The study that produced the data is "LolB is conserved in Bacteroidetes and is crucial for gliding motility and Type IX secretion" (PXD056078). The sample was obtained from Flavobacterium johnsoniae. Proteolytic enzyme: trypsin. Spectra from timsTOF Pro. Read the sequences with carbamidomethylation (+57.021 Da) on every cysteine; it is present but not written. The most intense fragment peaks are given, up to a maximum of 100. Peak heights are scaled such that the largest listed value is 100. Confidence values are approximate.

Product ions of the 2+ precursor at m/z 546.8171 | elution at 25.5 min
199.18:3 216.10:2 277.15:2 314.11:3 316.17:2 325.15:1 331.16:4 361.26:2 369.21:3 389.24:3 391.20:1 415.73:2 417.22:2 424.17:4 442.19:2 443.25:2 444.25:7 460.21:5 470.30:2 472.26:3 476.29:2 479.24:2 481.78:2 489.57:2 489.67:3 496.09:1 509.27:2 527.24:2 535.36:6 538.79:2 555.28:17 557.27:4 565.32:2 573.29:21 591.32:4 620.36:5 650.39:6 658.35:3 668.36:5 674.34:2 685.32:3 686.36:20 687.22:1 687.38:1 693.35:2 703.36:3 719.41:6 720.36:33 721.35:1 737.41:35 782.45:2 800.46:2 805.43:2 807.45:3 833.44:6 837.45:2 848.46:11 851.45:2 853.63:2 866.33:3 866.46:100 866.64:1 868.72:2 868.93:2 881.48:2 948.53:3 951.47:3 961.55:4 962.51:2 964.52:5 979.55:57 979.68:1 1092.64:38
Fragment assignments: 535.36 (y4), 650.39 (y5), 737.41 (y6), 369.21 (y6++), 866.46 (y7), 979.55 (y8), 443.25 (b4), 686.36 (b6), 719.41 (y6-H2O), 848.46 (y7-H2O), 961.55 (y8-H2O), 962.51 (y8-NH3), 668.36 (b6-H2O), 199.18 (a2), 331.16 (internal SDK), 444.25 (internal SDKI)
Top candidate: IIESDKIFK [very high]
Chemical formula: C51H85N11O15; Calculated mass: 1091.6227 Da; Error: -2.8 ppm; Share of listed intensity explained: 53%